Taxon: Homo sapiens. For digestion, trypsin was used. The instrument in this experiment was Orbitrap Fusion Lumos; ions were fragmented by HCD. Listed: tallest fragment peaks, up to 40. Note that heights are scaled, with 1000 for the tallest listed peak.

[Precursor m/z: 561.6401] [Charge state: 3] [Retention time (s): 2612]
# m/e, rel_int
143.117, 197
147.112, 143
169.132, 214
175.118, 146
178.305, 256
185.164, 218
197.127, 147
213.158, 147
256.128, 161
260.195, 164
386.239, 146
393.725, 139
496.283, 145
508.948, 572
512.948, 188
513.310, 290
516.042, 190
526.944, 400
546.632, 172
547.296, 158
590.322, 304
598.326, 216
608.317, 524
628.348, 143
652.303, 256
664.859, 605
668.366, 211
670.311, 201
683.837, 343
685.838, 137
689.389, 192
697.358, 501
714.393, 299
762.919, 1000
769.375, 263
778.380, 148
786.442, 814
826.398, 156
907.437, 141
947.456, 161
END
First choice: [Carbamidomethyl]-TPVIDADKPVSSQLR (0.70)
What each peak is: internal PV-CO (169.132), y1+ (175.118), internal VI-CO (185.164), internal PV (197.127), internal VI (213.158), b2+ (256.128), y7++ (393.725), y14+++ (508.948), b10++ (547.296), y5+ (590.322), y11++ (608.317), y12++ (664.859), y6+ (689.389), y13++ (714.393), y14++ (762.919), b7+ (769.375), y7+ (786.442)